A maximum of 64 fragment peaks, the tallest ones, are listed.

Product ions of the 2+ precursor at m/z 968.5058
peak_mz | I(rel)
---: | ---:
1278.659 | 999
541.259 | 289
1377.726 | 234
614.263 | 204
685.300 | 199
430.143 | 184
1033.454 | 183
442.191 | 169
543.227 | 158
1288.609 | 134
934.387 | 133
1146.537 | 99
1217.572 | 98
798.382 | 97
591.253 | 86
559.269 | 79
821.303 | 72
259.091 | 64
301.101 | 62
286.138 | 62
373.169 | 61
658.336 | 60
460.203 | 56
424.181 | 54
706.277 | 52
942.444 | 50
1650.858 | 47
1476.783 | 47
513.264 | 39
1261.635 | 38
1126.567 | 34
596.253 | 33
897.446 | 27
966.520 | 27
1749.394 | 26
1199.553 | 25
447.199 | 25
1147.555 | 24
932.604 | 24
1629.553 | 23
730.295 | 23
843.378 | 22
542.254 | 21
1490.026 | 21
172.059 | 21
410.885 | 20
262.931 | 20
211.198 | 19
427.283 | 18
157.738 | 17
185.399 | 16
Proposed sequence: [Carbamidomethyl]-LDSSVVPNTVTEFTITR
ID confidence: 40%
Other candidates: none found
Measured neutral mass: 1934.997 Da
Marked peaks: 286.138: b2, 373.169: b3, 442.191: b4-18, 460.203: b4, 513.264: PNTVT internal, 541.259: b5-18, 559.269: b5, 658.336: b6, 966.520: y8, 1261.635: y11-17, 1278.659: y11, 1377.726: y12, 1476.783: y13, 1650.858: y15

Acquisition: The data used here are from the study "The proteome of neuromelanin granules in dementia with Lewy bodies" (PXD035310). Taxonomy: Homo sapiens. The peptides result from digestion with trypsin. Precursors were fragmented using HCD; instrument: Orbitrap Fusion Lumos.